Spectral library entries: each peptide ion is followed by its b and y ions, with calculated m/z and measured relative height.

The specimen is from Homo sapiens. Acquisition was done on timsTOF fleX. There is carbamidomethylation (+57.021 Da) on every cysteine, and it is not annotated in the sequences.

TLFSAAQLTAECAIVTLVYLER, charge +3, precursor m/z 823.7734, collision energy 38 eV
(893.509, 1.000) <y7>
(933.504, 0.367) <b9>
(992.578, 0.433) <y8>
(1004.541, 0.167) <b10>
(1105.662, 0.933) <y9>
(1133.584, 0.167) <b11>

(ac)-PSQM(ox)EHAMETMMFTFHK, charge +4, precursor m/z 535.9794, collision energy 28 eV
(666.257, 1.000) <b11^2>
(768.298, 0.813) <b6>
(820.357, 0.458) <y13^2>
(941.437, 0.441) <y7>
(1042.485, 0.424) <y8>

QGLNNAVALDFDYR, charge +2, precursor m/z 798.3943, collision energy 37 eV
(715.305, 0.444) <y5>
(828.389, 0.722) <y6>
(899.426, 1.000) <y7>
(998.494, 0.907) <y8>
(1069.531, 0.648) <y9>
(1143.579, 0.500) <b11>

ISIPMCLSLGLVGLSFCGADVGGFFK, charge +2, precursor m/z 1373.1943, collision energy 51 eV
(897.446, 1.000) <y9>
(902.447, 0.644) <b8>
(1015.531, 0.563) <b9>
(1057.477, 0.126) <y10>
(1072.553, 0.126) <b10>
(1185.637, 0.689) <b11>

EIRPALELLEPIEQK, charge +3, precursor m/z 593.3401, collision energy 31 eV
(614.351, 1.000) <y5>
(922.536, 0.467) <b8>
(969.562, 0.200) <y8>
(1035.620, 0.493) <b9>
(1164.662, 0.733) <b10>